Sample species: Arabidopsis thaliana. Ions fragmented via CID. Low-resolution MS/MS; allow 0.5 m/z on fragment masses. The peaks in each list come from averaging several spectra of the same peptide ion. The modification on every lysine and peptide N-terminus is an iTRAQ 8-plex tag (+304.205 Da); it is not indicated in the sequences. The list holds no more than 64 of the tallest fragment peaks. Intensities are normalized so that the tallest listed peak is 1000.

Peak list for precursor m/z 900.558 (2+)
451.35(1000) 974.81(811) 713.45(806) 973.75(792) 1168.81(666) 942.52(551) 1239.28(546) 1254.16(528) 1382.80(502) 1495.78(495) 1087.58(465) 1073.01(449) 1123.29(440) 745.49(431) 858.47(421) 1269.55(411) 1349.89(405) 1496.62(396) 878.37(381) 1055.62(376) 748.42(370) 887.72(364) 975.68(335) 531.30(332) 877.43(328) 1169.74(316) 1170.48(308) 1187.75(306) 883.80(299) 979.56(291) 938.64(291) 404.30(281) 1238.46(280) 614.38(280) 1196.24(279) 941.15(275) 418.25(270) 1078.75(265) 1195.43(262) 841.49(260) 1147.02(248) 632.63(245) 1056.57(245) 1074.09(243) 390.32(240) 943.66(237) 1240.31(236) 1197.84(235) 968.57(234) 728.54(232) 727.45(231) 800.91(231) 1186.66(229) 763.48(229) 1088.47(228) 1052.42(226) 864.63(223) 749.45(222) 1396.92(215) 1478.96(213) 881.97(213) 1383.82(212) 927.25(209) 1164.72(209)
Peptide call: LLTLINDVYK, 99%
Molecular formula: C70[13C]14H142N18[15N]2O22 | Monoisotopic mass: 1799.1018 Da | Source protein: Eukaryotic translation initiation factor 3 subunit F (TIF3F1, O04202) | Residues: 211-220 | Taxon: Arabidopsis thaliana
Fragment matches: y1 = 451.35; y3 = 713.45; y5 = 942.52; y6 = 1055.62; y7 = 1168.81; y8 = 1269.55; y9 = 1382.80; b1 = 418.25; b2 = 531.30; b3 = 632.63; b4 = 745.49; b5 = 858.47; b7 = 1087.58; b8 = 1186.66; b9 = 1349.89; b4-H2O = 727.45; a1 = 390.32; y2 or b3-H2O = 614.38; y5 M+1 = 943.66; y6 M+1 = 1056.57; b7 M+1 = 1088.47; y7 M+1 = 1169.74; y9 M+1 = 1383.82